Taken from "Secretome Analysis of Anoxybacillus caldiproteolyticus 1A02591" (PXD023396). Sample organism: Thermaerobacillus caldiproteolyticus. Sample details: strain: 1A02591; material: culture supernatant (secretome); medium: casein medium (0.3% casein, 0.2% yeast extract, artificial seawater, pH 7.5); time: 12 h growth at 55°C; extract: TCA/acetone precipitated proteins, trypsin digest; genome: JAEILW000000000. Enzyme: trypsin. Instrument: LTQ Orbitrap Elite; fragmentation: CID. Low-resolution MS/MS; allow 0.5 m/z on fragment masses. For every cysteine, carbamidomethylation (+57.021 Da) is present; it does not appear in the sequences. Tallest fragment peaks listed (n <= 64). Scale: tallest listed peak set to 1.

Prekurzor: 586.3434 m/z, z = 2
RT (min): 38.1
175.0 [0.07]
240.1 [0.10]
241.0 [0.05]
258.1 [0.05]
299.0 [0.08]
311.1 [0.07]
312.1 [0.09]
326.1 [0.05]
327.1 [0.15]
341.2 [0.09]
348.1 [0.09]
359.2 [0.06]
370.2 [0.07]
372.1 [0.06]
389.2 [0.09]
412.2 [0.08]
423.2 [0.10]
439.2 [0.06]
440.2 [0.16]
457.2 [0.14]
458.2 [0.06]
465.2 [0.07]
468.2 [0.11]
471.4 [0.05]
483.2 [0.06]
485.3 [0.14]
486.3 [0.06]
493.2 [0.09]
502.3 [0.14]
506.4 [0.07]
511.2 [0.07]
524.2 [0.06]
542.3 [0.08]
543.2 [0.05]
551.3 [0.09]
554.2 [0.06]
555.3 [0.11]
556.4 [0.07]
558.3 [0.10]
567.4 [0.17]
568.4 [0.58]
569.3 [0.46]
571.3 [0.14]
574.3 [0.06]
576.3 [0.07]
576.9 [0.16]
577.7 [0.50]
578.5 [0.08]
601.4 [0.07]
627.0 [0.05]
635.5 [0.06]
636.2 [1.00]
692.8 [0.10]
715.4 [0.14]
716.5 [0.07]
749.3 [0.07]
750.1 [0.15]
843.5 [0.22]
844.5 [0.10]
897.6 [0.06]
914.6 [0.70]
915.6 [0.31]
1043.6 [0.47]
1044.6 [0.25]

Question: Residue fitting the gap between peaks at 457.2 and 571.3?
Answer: Gap 114.1: asparagine (N), residue mass 114.0.

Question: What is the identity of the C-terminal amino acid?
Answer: Arginine, symbol R.

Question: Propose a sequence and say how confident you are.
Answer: KEAGANVILTR, 99%

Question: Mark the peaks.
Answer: 240.1 (b(2)-H2O), 258.1 (b(2)), 312.1 (b(3)-NH3), 389.2 (y(3)), 439.2 (b(5)-H2O), 440.2 (b(5)-NH3), 457.2 (b(5)), 458.2 (b(5) 13C), 485.3 (y(4)-NH3), 486.3 (y(4)-NH3 13C), 502.3 (y(4)), 554.2 (b(6)-NH3), 571.3 (b(6)), 577.7 (prec-H2O++), 601.4 (y(5)), 715.4 (y(6)), 716.5 (y(6) 13C), 843.5 (y(8)), 844.5 (y(8) 13C), 897.6 (y(9)-NH3), 914.6 (y(9)), 915.6 (y(9) 13C), 1043.6 (y(10)), 1044.6 (y(10) 13C)

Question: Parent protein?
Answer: N-acetylmuramoyl-L-alanine amidase (HNR31_000367, A0A7V9Z456), residues 339 to 349.

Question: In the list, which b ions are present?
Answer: b2, b5 and b6.

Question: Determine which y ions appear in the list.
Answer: y3, y4, y5, y6, y8, y9 and y10.

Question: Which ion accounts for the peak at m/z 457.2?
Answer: The signal at m/z 457.2 is annotated b(5): the first 5 residues (KEAGA), charge 1+.